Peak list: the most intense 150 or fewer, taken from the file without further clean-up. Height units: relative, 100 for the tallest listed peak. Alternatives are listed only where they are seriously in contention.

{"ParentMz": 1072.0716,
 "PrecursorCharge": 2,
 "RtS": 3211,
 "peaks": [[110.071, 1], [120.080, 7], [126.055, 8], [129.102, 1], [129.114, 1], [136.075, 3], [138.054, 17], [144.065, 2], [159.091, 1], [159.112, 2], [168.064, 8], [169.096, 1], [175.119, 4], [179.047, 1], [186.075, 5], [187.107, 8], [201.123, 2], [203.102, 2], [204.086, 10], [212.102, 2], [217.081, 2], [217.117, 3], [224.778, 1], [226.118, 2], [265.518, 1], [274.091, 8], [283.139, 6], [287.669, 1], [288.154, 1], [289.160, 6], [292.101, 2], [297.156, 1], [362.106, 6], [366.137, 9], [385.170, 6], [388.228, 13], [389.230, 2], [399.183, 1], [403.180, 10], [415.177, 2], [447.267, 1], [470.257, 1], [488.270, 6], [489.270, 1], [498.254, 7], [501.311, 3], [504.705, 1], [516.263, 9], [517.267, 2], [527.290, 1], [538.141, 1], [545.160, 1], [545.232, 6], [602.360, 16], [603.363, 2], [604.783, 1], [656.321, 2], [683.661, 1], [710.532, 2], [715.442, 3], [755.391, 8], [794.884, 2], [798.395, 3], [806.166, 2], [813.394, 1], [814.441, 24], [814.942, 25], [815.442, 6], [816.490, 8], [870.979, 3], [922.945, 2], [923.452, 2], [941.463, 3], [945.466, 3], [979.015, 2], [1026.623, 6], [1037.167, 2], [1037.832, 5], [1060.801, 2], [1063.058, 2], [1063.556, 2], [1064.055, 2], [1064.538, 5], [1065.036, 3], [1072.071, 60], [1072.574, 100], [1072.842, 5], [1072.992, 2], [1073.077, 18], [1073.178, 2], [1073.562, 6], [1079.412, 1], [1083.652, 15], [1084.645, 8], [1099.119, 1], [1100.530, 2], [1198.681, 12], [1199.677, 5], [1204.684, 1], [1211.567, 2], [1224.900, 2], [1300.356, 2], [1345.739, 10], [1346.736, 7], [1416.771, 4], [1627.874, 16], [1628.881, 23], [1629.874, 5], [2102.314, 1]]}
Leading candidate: SVTDLPNAFDGPITITIVNR
Match confidence: very high
Modified residues: none
Chemical formula: C95H155N25O31
Explained intensity: 73%
Taxon: Homo sapiens
Neutral mass: 2142.129 Da
Order not shown by the fragments: S1-V2, P6-N7, P12-I13
Ion assignments:
120.080	F immonium
129.114	R immonium
159.112	a2
169.096	b2-H2O
175.119	y1
187.107	b2
201.123	internal VT
212.102	internal PN
217.081	internal TD
283.139	internal PNA
288.154	b3
289.160	y2
385.170	b4-H2O
388.228	y3
389.230	y3 M+1
403.180	b4
488.270	a5
489.270	a5 M+1
498.254	b5-H2O
501.311	y4
516.263	b5
517.267	b5 M+1
545.232	internal PNAFD
602.360	y5
603.363	y5 M+1
715.442	y6
798.395	b8
814.441	y15++
814.942	y15++ M+1
815.442	y15++ M+2
816.490	y7
870.979	y16++
945.466	b9
979.015	y18++
1026.623	y9
1063.058	precursor-H2O++
1063.556	precursor-NH3++
1064.055	precursor-NH3++ M+1
1072.071	precursor++
1072.574	precursor++ M+1
1073.077	precursor++ M+2
1083.652	y10
1198.681	y11
1199.677	y11 M+1
1345.739	y12
1346.736	y12 M+1
1416.771	y13
1627.874	y15
1628.881	y15 M+1
1629.874	y15 M+2

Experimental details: Organism(s): Homo sapiens. The study characterizes chondroitin sulfate linkage and heavy-chain cross-linkage region glycopeptides of the inter-alpha-trypsin inhibitor complex (bikunin) from human plasma, urine and cerebrospinal fluid. Tryptic glycopeptides were enriched by strong anion exchange with stepwise NaCl elution, partially depolymerized with chondroitinase ABC, and analyzed by LC-MS/MS under varying HCD conditions, including sodium adduct analysis and beta elimination. The sample: material: urine. The technique used to fragment the peptides was HCD.